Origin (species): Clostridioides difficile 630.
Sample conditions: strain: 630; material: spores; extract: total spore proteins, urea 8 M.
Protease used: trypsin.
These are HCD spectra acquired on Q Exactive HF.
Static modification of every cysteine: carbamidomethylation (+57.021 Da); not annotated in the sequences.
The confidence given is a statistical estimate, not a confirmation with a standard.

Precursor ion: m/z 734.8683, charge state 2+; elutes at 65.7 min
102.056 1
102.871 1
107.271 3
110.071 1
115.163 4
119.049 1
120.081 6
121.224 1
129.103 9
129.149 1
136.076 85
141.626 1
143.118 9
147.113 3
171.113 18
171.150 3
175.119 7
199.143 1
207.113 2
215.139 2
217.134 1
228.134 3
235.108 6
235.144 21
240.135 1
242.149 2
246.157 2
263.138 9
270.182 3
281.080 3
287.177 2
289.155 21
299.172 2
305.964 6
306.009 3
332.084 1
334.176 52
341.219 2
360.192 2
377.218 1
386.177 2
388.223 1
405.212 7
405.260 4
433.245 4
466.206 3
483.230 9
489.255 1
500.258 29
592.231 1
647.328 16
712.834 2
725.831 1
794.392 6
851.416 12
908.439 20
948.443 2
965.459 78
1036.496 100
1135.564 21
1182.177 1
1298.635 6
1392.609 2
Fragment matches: 175.119 y1 +R, 500.258 y5, 647.328 y6 +F, 794.392 y7 +F, 851.416 y8 +G, 908.439 y9 +G, 965.459 y10 +G, 483.230 y10(2+), 1036.496 y11 +A, 1135.564 y12 +V, 1298.635 y13 +Y, 171.113 b2 +VA, 334.176 b3 +Y, 433.245 b4 +V, 386.177 y4-NH3, 143.118 a2, 207.113 internal-AY-CO, 228.134 internal-VAG, 235.108 internal-AY, 235.144 internal-YV-CO, 263.138 internal-YV, 405.212 internal-AYVA, 120.081 imm. F, 136.076 imm. Y
Hits: {"VAYVAGGGFFPNGGR": "secure"}
Modifications: none | Chemical formula: C68H97N19O18 | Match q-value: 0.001 | From protein: Aminotransferase (CD630_36640, Q181R8) | Taxon: Clostridioides difficile | Measured neutral mass: 1467.722 Da | Peptide ends: one end was not made by the enzyme